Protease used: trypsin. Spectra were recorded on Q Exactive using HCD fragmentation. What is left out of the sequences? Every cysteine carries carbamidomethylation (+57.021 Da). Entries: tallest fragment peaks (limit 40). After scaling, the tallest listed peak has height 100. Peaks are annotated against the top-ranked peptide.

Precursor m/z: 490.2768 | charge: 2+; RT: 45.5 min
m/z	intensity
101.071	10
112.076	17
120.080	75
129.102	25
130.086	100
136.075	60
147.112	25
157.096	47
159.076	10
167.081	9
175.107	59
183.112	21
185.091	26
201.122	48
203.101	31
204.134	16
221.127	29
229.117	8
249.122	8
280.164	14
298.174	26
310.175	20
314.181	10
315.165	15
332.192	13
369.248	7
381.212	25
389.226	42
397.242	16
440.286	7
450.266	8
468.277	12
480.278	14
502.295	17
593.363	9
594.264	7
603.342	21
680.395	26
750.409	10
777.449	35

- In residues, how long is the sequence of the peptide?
  Its length is 9 residues.

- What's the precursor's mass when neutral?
  978.539 Da, obtained as 2 × (m/z − 1.00728).

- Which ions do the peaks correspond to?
  - 147.112: y1 +K
- 310.175: y2 +Y
- 381.212: y3 +A
- 480.278: y4 +V
- 593.363: y5 +I
- 680.395: y6 +S
- 777.449: y7 +P
- 389.226: y7^2
- 203.101: b2 +TT
- 129.102: y1-H2O
- 130.086: y1-NH3
- 185.091: b2-H2O
- 175.107: a2
- 183.112: int(SI-H2O)
- 201.122: int(SI)
- 280.164: int(PSI-H2O)
- 298.174: int(PSI)
- 397.242: int(PSIV)
- 468.277: int(PSIVA)
- 136.075: immonium Y

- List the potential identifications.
  TTPSIVAYK, probability 99%